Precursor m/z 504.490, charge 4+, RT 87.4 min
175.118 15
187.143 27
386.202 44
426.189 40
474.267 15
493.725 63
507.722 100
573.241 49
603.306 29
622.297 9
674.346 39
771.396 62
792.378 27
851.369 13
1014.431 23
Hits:
  HAARDDQGYMVPAEEVAR [strong]
PTMs: none
Elemental formula: C84H131N27O29S
Observed mass: 2013.931 Da
Residues the ladder does not order: H1-G8, E15-A17
Peak identities:
* 175.118 = y1
* 386.202 = y7(2+)
* 426.189 = b8(2+)
* 474.267 = y4
* 507.722 = b9(2+)
* 573.241 = b10(2+)
* 603.306 = y5
* 674.346 = y6
* 771.396 = y7
* 851.369 = b8
* 1014.431 = b9

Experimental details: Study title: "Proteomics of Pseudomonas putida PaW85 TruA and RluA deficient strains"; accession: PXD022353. The sample originates from Pseudomonas putida KT2440. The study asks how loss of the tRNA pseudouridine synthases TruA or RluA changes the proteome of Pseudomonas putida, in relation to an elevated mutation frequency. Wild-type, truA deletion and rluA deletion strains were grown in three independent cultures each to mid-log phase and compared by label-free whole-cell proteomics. Conditions of this sample: strain: PaW85 (KT2440 isogenic); material: whole cells; genotype: truA deletion; medium: M9 glucose + casamino acids; time: mid-log phase. The peptides come from proteins digested with trypsin. The instrument in this experiment was LTQ Orbitrap XL.